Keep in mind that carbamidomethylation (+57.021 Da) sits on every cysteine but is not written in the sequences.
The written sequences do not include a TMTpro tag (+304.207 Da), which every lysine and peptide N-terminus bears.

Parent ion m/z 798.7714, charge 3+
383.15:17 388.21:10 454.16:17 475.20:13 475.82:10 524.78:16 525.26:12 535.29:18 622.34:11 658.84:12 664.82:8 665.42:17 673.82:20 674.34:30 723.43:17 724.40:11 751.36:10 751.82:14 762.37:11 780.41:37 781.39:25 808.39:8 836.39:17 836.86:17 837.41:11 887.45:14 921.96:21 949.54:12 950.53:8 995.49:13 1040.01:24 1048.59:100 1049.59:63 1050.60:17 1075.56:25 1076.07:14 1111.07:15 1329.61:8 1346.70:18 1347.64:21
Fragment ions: 388.21 y4; 535.29 y5 +F; 622.34 y6 +S; 780.41 y8 +GT; 1346.70 y14; 674.34 y14²⁺; 949.54 b6; 1048.59 b7 +V; 524.78 b7²⁺; 658.84 b10²⁺ +PAV; 751.82 b12²⁺ +DA; 836.86 b14²⁺ +LG; 887.45 b15²⁺ +T; 1040.01 b18²⁺ +SFA; 1075.56 b19²⁺ +A; 1111.07 b20²⁺ +A; 762.37 y8-H2O; 664.82 y14-H2O²⁺; 723.43 y7 or y15²⁺; 950.53 b6 isotope; 1049.59 b7 isotope
First choice: TMLDALVPAVDALGTSFAAAR
How sure: good, 90%
From protein: Phosphoenolpyruvate-dihydroxyacetone phosphotransferase, ADP-binding subunit DhaL (KY5_0812, A0A291Q251); Neutral mass: 2393.292 Da; Residues whose order the peaks leave open: T1-L6, P8-V10, D11-A12

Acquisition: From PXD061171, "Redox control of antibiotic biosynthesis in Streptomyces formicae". organism=Streptomyces formicae. Sample details: material: whole-cell biomass; medium: SFM agar; time: 5 days growth. Enzymatic digestion was performed using trypsin. The measurements used Orbitrap Eclipse as the mass spectrometer and CID for fragmentation. Fragment masses are of low resolution, good to about 0.5 m/z.